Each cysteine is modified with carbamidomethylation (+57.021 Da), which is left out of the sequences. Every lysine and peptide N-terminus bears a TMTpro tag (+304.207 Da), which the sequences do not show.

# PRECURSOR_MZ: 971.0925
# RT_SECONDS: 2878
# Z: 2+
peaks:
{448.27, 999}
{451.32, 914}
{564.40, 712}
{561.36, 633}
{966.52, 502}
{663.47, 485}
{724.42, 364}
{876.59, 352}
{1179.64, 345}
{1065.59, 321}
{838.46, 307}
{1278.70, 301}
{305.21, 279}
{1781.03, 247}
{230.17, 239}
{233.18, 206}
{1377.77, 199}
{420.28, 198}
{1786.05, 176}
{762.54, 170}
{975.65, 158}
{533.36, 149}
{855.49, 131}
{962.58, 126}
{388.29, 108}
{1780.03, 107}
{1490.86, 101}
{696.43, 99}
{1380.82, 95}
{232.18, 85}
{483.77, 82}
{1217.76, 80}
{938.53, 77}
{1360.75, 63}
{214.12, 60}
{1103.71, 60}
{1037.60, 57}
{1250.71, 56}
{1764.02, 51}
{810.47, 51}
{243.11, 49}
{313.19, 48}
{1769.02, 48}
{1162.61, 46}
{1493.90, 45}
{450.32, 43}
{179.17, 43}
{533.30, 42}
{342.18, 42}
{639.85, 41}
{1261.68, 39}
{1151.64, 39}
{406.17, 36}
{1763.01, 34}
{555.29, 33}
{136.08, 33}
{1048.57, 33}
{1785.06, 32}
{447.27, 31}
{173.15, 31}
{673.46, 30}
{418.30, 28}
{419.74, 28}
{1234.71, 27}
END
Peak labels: 136.08 [immonium Y] | 214.12 [internal VN] | 243.11 [internal NQ] | 305.21 [intact tag] | 313.19 [internal VNV] | 342.18 [internal NQV] | 406.17 [internal YNQ] | 420.28 [a1] | 448.27 [b1] | 451.32 [y1] | 533.36 [a2] | 561.36 [b2] | 564.40 [y2] | 663.47 [y3] | 696.43 [a3] | 724.42 [b3] | 762.54 [y4] | 810.47 [a4] | 838.46 [b4] | 876.59 [y5] | 938.53 [a5] | 962.58 [precursor-NH3^2] | 966.52 [b5] | 975.65 [y6] | 1037.60 [a6] | 1048.57 [b6-NH3] | 1065.59 [b6] | 1103.71 [y7] | 1151.64 [a7] | 1162.61 [b7-NH3] | 1179.64 [b7] | 1217.76 [y8] | 1250.71 [a8] | 1261.68 [b8-NH3] | 1278.70 [b8] | 1360.75 [b9-NH3] | 1377.77 [b9] | 1380.82 [y9] | 1490.86 [b10] | 1493.90 [y10]
Shortlist:
  E(me)IYNQVNVVLK, 0.90
Chemical formula: C77[13C]14H151N17[15N]4O24 | Error: +5.8 ppm | Bond coverage: 10 of 10 | Residues whose order the peaks leave open: none

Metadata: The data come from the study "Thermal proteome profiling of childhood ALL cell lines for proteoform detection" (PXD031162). The sample was obtained from Homo sapiens. Experimental condition: material: cells; health: childhood B cell precursor acute lymphoblastic leukemia; extract: soluble protein after heat treatment; fraction: 56. The peptides result from digestion with trypsin. Setup: Q Exactive HF, HCD.